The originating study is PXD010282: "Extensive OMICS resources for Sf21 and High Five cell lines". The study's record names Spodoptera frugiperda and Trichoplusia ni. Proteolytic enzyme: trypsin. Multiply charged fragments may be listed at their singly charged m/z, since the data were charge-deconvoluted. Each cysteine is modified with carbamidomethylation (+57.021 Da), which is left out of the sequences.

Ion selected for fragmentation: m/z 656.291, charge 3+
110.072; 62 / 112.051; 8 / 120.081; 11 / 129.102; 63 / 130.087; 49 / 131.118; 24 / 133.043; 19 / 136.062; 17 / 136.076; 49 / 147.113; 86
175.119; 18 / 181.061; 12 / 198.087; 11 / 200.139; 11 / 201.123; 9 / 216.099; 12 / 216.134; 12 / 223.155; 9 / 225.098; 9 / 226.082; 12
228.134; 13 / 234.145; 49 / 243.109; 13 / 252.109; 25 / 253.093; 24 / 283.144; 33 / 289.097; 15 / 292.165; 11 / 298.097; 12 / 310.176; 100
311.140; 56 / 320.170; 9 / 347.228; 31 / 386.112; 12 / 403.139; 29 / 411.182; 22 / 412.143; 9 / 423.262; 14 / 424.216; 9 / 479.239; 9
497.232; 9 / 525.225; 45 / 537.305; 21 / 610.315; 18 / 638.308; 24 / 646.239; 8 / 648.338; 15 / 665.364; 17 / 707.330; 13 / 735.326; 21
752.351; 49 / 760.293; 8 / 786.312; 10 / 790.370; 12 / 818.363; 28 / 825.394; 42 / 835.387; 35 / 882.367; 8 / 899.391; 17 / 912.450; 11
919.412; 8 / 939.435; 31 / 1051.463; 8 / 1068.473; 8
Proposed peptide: LCHNLNM[+15.9949]ENCQNIYK, very strong
Molecular formula: C80H127N25O27S3
Monoisotopic mass: 1965.8495 Da
Share of listed intensity explained: 71%
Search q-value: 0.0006
Order not shown by the fragments: L1-H3
Assignments: y1 +K at 147.113, y2 +Y at 310.176, y3 +I at 423.262, y4 +N at 537.305, y5 +Q at 665.364, y6 +C at 825.394, y7 +N at 939.435, y8 +E at 1068.473, b3 +LCH at 411.182, b4 +N at 525.225, b5 +L at 638.308, b6 +N at 752.351, b7 +M[+15.9949] at 899.391, y1-H2O at 129.102, y1-NH3 at 130.087, y2-H2O at 292.165, y5-NH3 at 648.338, y8-NH3 at 1051.463, b5-NH3++ at 311.140, b6-NH3 at 735.326, b7-CH4SO at 835.387, b7-NH3 at 882.367, a4 at 497.232, a5 at 610.315, NL-CO internal at 200.139, NL internal at 228.134, QN internal at 243.109, HN internal at 252.109, CQ internal at 289.097, CH internal at 298.097, NCQ internal at 403.139, CHN internal at 412.143, HNLN internal at 479.239, imm H at 110.072, imm C(cam) at 133.043, imm Y at 136.076